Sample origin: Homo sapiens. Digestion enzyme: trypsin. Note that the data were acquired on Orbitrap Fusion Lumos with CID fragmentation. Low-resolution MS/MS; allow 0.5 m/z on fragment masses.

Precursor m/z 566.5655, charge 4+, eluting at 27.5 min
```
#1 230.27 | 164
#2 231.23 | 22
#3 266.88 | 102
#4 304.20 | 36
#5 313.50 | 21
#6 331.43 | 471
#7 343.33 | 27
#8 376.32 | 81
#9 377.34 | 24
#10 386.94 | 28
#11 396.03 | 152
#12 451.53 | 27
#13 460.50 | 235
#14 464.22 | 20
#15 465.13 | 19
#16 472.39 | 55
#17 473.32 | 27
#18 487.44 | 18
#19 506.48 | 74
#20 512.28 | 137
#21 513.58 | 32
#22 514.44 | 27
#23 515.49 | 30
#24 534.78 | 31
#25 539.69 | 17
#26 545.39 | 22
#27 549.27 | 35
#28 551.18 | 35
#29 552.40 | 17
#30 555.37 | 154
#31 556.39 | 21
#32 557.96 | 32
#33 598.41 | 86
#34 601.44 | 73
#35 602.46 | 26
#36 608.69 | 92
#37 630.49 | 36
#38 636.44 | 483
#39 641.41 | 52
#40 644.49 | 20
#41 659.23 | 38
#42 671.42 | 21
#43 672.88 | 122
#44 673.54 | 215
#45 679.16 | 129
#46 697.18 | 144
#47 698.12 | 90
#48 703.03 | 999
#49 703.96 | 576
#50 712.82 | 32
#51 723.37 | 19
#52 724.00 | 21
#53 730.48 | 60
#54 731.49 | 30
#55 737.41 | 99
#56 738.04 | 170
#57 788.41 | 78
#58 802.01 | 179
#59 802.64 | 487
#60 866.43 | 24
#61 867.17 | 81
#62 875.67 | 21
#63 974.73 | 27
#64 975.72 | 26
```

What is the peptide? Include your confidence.
(tmt)-LEEEQK(tmt)EEEERK(tmt) [0.99]

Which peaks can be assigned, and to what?
703.03,y7 2+
331.43,y3 2+
460.50,y5 2+
802.01,b9 2+
555.37,y9 3+
396.03,y4 2+
512.28,y8 3+
672.88,b7 2+
266.88,y2 2+
737.41,b8 2+
608.69,b6 2+
598.41,y10 3+
376.32,y1
601.44,b3
730.48,b4
472.39,b2
731.49,b4 isotope
343.33,b1
602.46,b3 isotope
866.43,b10 2+
377.34,y1 isotope

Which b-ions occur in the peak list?
b1, b2, b3, b4, b6, b7, b8, b9 and b10.

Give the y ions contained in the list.
y1, y2, y3, y4, y5, y7, y8, y9 and y10.